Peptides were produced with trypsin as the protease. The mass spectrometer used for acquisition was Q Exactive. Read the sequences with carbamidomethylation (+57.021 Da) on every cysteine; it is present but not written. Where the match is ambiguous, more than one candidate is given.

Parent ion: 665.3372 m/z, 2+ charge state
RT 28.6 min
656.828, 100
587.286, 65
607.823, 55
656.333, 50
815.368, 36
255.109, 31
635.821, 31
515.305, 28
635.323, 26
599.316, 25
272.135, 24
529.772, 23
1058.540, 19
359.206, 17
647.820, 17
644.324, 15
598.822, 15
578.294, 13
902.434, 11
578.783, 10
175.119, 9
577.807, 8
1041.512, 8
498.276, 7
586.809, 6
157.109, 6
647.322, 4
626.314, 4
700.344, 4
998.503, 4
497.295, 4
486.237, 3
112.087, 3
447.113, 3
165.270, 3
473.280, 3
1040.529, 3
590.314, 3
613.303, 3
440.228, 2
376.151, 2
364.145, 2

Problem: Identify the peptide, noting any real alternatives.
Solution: DRPAPYDRPSR - almost certain, 99%

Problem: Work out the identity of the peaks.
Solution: prec-NH3++ (656.828) | y10++ (607.823) | prec-H2O++ (656.333) | b7 (815.368) | b2-NH3 (255.109) | y4 (515.305) | y10-NH3++ (599.316) | b2 (272.135) | y9++ (529.772) | y9 (1058.540) | y3 (359.206) | y10-H2O++ (598.822) | y1 (175.119) | y9-NH3 (1041.512) | y4-NH3 (498.276) | y1-H2O (157.109) | b6 (700.344) | y4-H2O (497.295) | b8++ (486.237) | Imm-R-NH3 (112.087) | y9-H2O (1040.529) | y5-NH3 (613.303) | b4 (440.228) | internal PYD (376.151)

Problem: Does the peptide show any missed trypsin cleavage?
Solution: There are none.

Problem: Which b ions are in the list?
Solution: b2, b4, b6, b7 and b8.

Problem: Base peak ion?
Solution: m/z 656.828 corresponds to prec-NH3++, i.e. the whole peptide after loss of ammonia.

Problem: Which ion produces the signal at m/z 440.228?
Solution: The peak at m/z 440.228 comes from b4, that is, the first 4 residues (DRPA), charge 1+.